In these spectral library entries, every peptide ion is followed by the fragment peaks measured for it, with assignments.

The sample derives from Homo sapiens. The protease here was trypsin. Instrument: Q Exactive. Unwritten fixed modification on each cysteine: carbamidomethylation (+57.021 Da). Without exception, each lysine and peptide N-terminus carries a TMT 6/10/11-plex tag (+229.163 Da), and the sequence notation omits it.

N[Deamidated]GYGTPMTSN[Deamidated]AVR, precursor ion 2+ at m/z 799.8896
110.071 [0.14]
115.086 [0.05]
116.071 [0.07]
142.097 [0.05]
143.118 [0.10] int(AV-CO)
158.092 [0.13] y1-NH3
171.112 [0.07] int(AV)
175.119 [0.52] y1
176.159 [0.05]
188.159 [0.09]
201.105 [0.06] int(PM-CO)
229.100 [0.07] int(PM)
230.170 [0.33] cleaved tag
248.180 [0.07]
257.160 [0.10] y2-NH3
273.212 [0.11]
279.133 [0.04]
310.187 [0.06]
328.198 [0.05] y3-NH3
345.197 [0.26] b1
345.224 [1.00] y3
371.203 [0.07]
376.275 [0.05]
402.218 [0.12] b2
414.245 [0.11]
443.224 [0.05] y4-NH3
460.251 [0.13] y4
474.241 [0.04]
487.215 [0.05]
537.286 [0.15] a3
565.281 [0.15] b3
622.302 [0.23] b4
679.319 [0.08]
695.355 [0.18] a5
705.339 [0.12] b5-H2O
723.350 [0.29] b5
876.420 [0.08] y8
951.443 [0.07] b7
1034.488 [0.05] y10
1254.569 [0.16]
How sure: 99%

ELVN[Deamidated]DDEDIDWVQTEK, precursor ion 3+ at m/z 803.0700
117.057 [0.05]
120.080 [0.08]
132.080 [0.20]
136.075 [0.09]
159.091 [1.00] imm W
175.118 [0.07]
176.159 [0.05]
199.107 [0.07]
201.122 [0.10] int(DI-CO)
217.081 [0.06] int(DE-CO)
229.117 [0.05] int(DI)
230.169 [0.37] cleaved tag
245.076 [0.08] int(DE)
257.112 [0.07]
274.117 [0.07] int(DW-CO)
302.113 [0.06] int(DW)
331.217 [0.09] a1
346.086 [0.04] int(N[Deamidated]DD)
359.211 [0.27] b1
376.274 [0.42] y1
444.301 [0.06] a2
472.294 [0.35] b2
486.302 [0.05]
487.306 [0.09] y2-H2O
505.316 [0.25] y2
543.369 [0.04] a3
571.363 [0.48] b3
606.363 [0.35] y3
686.389 [0.22] b4
692.311 [0.05]
703.429 [0.05]
716.412 [0.10] y4-H2O
717.395 [0.14] y4-NH3
734.421 [0.31] y4
801.415 [0.20] b5
833.489 [0.12] y5
916.439 [0.13] b6
1045.486 [0.06] b7
1160.510 [0.35] b8
1388.620 [0.22] b10
How sure: 99%